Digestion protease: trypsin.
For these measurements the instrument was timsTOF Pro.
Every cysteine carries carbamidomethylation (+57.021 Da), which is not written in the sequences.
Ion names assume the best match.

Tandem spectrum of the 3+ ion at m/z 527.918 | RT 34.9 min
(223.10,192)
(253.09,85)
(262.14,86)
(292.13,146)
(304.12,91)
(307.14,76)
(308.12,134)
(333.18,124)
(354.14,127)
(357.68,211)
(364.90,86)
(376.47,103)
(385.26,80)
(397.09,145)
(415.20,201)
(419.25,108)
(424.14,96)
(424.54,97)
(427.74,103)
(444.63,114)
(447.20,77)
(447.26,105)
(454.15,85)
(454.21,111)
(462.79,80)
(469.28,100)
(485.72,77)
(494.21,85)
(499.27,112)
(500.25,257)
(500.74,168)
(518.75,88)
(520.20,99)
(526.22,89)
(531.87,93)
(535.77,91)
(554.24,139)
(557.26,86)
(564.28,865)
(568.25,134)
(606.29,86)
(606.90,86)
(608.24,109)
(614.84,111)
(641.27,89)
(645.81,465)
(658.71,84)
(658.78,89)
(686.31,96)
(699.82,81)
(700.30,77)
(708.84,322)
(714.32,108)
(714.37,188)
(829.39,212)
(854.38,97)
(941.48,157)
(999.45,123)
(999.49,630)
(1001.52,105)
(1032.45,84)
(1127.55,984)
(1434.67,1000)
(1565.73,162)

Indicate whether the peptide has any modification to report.
Modifications to report: none.

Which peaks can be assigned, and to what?
262.14 -> y2 +DK, 333.18 -> y3 +A, 714.37 -> y6 +HML, 357.68 -> y6 2+, 829.39 -> y7 +D, 415.20 -> y7 2+, 999.49 -> y9 +GI, 500.25 -> y9 2+, 535.77 -> y10 2+ +A, 1127.55 -> y11 +G, 564.28 -> y11 2+, 645.81 -> y12 2+ +Y, 1434.67 -> y14 +GS, 292.13 -> b3 +FGS, 708.84 -> y14-H2O 2+, 494.21 -> b5-H2O, 253.09 -> internal DH, 308.12 -> internal GSY

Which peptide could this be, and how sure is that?
  FGSYGAGIDHMLADK (99%)

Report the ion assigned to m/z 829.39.
m/z 829.39 = y7; the last 7 residues (DHMLADK), charge 1+.

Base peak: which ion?
The ion y14 accounts for m/z 1434.67: the last 14 residues (GSYGAGIDHMLADK), charge 1+.

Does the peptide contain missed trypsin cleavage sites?
The peptide contains none.

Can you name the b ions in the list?
b3.